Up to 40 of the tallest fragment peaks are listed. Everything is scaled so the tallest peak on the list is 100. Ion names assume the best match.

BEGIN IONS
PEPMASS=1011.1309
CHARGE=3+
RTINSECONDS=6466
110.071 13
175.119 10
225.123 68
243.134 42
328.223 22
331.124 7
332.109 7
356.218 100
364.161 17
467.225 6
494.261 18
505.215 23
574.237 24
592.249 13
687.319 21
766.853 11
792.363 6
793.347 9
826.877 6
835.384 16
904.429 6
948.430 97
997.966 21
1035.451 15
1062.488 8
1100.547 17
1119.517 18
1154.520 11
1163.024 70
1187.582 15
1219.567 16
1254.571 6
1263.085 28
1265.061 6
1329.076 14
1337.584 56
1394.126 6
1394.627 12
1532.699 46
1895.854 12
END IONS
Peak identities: 175.119 (y1), 467.225 (y3), 904.429 (y7), 1100.547 (y9), 1187.582 (y10), 1532.699 (y13), 766.853 (y13(2+)), 835.384 (y14(2+)), 1895.854 (y16), 948.430 (y16(2+)), 997.966 (y17(2+)), 1062.488 (y18(2+)), 1119.517 (y19(2+)), 1163.024 (y20(2+)), 826.877 (y14-NH3(2+)), 1154.520 (y20-NH3(2+)), 331.124 (int SNE), 364.161 (int PEH), 110.071 (imm(H))
Peptide: (ac)-MSFSIVSNEVPEHPC(mmts)VSPVSNHVYER (probable, 90%)
Chemical formula: C131H199N35O42S3; Monoisotopic mass: 3030.3674 Da; Mass error: +1.1 ppm; Bond coverage: 12 of 25; Organism: Rattus norvegicus; Precursor neutral mass: 3030.371 Da; Stretches of unproven order: M1-V6, P11-E12, P14-V16, P18-V19, S20-V23, Y24-E25

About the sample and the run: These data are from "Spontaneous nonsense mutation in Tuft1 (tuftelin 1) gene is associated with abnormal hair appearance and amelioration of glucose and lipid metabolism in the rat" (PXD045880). Taxon: Rattus norvegicus. Conditions of this sample: strain: BXH6 recombinant inbred; material: liver; genotype: Tuft1 nonsense mutant. Protein digestion was performed with trypsin. Fragmentation was carried out by HCD, with Orbitrap Exploris 480 as the instrument.